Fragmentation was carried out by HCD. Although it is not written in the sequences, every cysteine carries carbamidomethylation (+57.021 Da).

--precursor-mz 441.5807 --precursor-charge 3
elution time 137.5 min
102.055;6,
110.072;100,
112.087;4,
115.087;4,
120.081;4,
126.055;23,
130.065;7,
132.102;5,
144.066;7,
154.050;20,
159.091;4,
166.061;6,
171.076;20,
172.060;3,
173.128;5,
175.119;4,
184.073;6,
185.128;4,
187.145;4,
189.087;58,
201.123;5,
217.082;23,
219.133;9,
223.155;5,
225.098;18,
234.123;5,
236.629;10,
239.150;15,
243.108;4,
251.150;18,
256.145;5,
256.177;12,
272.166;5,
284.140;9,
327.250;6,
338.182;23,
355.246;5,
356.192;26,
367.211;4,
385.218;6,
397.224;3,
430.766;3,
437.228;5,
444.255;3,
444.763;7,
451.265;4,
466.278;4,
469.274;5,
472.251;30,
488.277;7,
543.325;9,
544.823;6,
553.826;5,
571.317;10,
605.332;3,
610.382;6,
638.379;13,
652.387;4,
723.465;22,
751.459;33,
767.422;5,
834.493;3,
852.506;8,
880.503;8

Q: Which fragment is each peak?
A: 110.07 imm. H; 189.09 a2; 472.25 b4; 356.19 y3; 338.18 y3-H2O; 217.08 b2; 225.10 internal HS; 251.15 internal LH; 256.18 internal VR; 236.63 b4(2+); 571.32 b5; 284.14 internal PW; 219.13 y2; 543.33 a5; 102.06 imm. E; 544.82 y9-H2O(2+); 385.22 internal EVR; 132.10 y1; 223.16 internal LH-CO; 437.23 internal WLH; 256.15 internal PW-CO; 553.83 y9(2+); 469.27 y4; 355.25 internal VRV; 201.12 y2-H2O; 451.27 y4-H2O; 367.21 internal EVR-H2O; 112.09 imm. R-NH3; 159.09 imm. W; 444.26 a4; 397.22 internal PWL

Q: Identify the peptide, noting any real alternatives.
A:
1. SEVRVPWLHSL 99%

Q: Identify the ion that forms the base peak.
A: Ion: imm. H. m/z: 110.072. Corresponds to the immonium ion of histidine.